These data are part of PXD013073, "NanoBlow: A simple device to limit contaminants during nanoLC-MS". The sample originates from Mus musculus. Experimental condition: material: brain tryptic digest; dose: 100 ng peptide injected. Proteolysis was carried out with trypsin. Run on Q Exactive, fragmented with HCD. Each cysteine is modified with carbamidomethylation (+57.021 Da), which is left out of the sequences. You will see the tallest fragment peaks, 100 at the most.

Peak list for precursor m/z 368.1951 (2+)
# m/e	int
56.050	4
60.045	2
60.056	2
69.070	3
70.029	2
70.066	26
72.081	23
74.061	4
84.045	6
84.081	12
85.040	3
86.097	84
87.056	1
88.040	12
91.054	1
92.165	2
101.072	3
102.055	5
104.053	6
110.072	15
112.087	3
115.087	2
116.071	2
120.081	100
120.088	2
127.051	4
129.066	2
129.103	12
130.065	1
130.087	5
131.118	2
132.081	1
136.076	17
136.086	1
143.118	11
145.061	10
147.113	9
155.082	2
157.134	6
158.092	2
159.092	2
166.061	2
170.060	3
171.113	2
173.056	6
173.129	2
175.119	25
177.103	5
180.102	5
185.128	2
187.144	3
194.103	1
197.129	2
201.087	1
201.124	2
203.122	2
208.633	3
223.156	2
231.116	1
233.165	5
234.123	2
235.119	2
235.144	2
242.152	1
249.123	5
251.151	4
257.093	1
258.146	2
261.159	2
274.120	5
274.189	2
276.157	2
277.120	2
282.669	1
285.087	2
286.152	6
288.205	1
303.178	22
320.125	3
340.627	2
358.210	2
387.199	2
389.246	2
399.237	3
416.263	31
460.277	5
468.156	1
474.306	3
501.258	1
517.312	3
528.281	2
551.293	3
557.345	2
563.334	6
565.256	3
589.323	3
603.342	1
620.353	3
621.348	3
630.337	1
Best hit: SMTLAGR
P(correct): 90%
Modified residues: none; Elemental formula: C29H54N10O10S; Calculated monoisotopic mass: 734.3745 Da; Intensity explained: 31%; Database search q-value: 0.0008; Taxon: Mus musculus; Order not fixed by the main ion series: S1-M2, A5-G6
Marked peaks: 60.045: a1, 74.061: imm. T, 86.097: imm. L/I, 104.053: imm. M, 112.087: imm. R-NH3, 158.092: y1-NH3, 175.119: y1, 208.633: y4++, 242.152: int LAG, 286.152: y3-NH3, 303.178: y3, 320.125: b3, 399.237: y4-NH3, 416.263: y4, 517.312: y5, 630.337: y6-H2O